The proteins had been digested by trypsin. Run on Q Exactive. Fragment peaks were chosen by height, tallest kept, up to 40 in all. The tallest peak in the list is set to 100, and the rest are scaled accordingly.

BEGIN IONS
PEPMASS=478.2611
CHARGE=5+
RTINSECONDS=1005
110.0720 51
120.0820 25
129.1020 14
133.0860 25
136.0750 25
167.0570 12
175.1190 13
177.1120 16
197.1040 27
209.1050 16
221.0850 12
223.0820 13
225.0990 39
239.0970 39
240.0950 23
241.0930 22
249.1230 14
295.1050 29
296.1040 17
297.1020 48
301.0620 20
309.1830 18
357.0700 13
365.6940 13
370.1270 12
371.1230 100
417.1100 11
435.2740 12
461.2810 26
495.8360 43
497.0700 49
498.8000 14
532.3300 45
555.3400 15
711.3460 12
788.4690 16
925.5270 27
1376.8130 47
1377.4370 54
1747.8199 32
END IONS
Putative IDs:
  SHFELPHYPGLLAHQKPFIR (high)
PTMs: none
Elemental formula: C114H167N31O26
Monoisotopic mass: 2386.2699 Da
Mass error: -0.3 ppm
Explained intensity: 36%
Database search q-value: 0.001
Measured neutral mass: 2386.269 Da
Order not fixed by the main ion series: S1-H2, F3-P6, H7-Y8, P9-L11, Q15-K16, F18-I19
Fragment ions:
H immonium 110.0720
F immonium 120.0820
Y immonium 136.0750
y1 175.1190
a2 197.1040
b2 225.0990
y7^3+ 309.1830
y3 435.2740
y8^2+ 498.8000
y4 532.3300
y9^2+ 555.3400
b6 711.3460
y6 788.4690
y7 925.5270
y12 1376.8130